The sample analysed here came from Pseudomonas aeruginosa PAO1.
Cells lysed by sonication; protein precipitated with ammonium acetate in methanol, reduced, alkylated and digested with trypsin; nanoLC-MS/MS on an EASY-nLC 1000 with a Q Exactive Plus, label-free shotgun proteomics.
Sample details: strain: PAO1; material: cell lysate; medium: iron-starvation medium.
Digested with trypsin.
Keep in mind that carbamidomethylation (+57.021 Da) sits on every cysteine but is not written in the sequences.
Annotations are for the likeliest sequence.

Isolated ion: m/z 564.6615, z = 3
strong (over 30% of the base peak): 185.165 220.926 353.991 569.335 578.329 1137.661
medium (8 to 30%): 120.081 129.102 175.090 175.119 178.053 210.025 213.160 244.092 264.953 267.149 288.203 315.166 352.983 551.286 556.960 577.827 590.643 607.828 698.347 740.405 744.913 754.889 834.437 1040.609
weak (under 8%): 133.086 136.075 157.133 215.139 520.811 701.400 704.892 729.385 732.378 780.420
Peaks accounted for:
* 175.119 = y1 +R
* 288.203 = y2 +L
* 1040.609 = y9
* 520.811 = y9++
* 1137.661 = y10 +P
* 569.335 = y10++
* 704.892 = y13++ +GDV
* 740.405 = y14++ +A
* 213.160 = b2 +IV
* 185.165 = a2
* 244.092 = internal AGD
Peptide candidates:
1. IVAGDVPPALKDVELR (prob. 0.90)
Modifications: none
Calculated monoisotopic mass: 1690.9618 Da
Precursor mass error: +0.5 ppm
Share of listed intensity explained: 42%
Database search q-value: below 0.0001
From protein: AAA+ ATPase ClpV1 (clpV1, Q9I742)
Species: Pseudomonas aeruginosa